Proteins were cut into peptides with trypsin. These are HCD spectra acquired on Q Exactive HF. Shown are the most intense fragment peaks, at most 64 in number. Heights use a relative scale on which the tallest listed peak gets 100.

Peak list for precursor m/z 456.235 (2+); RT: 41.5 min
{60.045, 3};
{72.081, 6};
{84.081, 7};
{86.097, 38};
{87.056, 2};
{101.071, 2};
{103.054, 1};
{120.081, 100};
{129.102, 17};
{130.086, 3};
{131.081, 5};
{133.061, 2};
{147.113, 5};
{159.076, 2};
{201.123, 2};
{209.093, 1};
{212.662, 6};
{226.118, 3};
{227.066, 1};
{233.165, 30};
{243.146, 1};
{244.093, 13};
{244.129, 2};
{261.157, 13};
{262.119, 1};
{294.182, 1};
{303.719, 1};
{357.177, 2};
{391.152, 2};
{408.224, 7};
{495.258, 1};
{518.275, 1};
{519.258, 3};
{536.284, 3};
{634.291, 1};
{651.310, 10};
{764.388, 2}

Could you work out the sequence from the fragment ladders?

The precursor at m/z 456.235, charge 2+, has a neutral mass of 910.455 Da.

With water plus a proton (19.018) as the starting point, the y ladder from the C-terminus reads:
y1 147.113: +128.095 = K
y3 408.224: +261.111 = a gap, perhaps F + N
y4 536.284: +128.060 = Q
y6 764.388: +228.104 = a gap, perhaps D + L/I, or E + V, or M + P, or N + N
Last y -> MH+ (whole peptide): 147.07 = F

Beginning at a proton (1.007), read the b ions from the N-terminus:
b2 261.157: +260.150 = a gap, perhaps F + L/I
b 651.310: +390.153 = residues not identified by this step
Between the last b ion and the whole peptide (MH+ - H2O): 242.14 = a gap, perhaps E + L/I, or K + N

b 261.157 plus y 764.388 differs from the neutral mass plus two protons by 113.07 = L/I
b 261.157 plus y 536.284 differs from the neutral mass plus two protons by 115.03 = D
b 651.310 plus y 408.224 differs from the neutral mass plus two protons by 147.06 = F
b 651.310 plus y 147.113 differs from the neutral mass plus two protons by 114.05 = N

The matching peptide is FLDQFNK; 910.455 Da is its calculated mass. The masses do not tell L from I, so that choice is not read from the ladders.

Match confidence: 99%
Ions assigned: Imm-K-NH3 = 84.08, Imm-L/I = 86.10, Imm-N = 87.06, Imm-Q = 101.07, Imm-F = 120.08, y1-H2O = 129.10, y1-NH3 = 130.09, y1 = 147.11, a2 = 233.17, b2-H2O = 243.15, internal-DQ = 244.09, y2-NH3 = 244.13, b2 = 261.16, internal-FN = 262.12, internal-LDQ = 357.18, y3 = 408.22, y4-H2O = 518.28, y4-NH3 = 519.26, y4 = 536.28, b5-NH3 = 634.29, b5 = 651.31, y6 = 764.39